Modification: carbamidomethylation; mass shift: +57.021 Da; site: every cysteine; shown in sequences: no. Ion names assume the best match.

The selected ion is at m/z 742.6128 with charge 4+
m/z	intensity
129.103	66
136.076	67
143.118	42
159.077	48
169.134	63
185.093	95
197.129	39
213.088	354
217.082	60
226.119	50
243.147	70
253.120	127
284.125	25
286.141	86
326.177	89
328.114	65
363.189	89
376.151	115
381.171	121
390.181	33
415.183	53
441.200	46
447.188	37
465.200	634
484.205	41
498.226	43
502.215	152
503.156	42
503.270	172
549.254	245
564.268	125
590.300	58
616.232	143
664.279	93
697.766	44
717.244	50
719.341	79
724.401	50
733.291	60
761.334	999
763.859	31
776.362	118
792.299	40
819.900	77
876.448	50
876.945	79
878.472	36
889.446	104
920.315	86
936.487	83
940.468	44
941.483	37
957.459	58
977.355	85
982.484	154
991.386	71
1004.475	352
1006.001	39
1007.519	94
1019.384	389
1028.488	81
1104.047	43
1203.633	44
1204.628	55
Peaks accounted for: 363.189 is y3 +SEK | 549.254 is y5 +GE | 664.279 is y6 +D | 761.334 is y7 +P | 381.171 is y7++ | 957.459 is y9 +PV | 1028.488 is y10 +A | 819.900 is y15++ | 876.448 is y16++ +L | 982.484 is y18++ +PD | 243.147 is b2 +NK | 390.181 is b3 +M[+15.9949] | 503.270 is b4 +I | 590.300 is b5 +S | 719.341 is b6 +E | 776.362 is b7 +G | 889.446 is b8 +L | 1004.475 is b9 +D | 1006.001 is b18++ | 1104.047 is b20++ +PV | 129.103 is y1-H2O | 226.119 is b2-NH3 | 169.134 is int. PV-CO | 185.093 is int. DP-CO | 197.129 is int. PV | 213.088 is int. DP | 217.082 is int. SE | 284.125 is int. PDA | 286.141 is int. GLD | 328.114 is int. DPD | 415.183 is int. EGLD | 441.200 is int. LDPD | 724.401 is int. PDLLER | 876.945 is y16++ iso1
What it could be:
1. NKM[+15.9949]ISEGLDPDLLERPDAPVPDGESEK | 99%
Calculated mass: 2966.4179 Da
Share of listed intensity explained: 59%
Cleavages seen: 16 of 26
Organism: Homo sapiens
Stretches of unproven order: N1-K2, P10-D11, L13-D17, P19-V20, G23-E24, S25-K27

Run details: The sample analysed here came from Homo sapiens. Cleavage enzyme: trypsin. Which fragmentation method? HCD.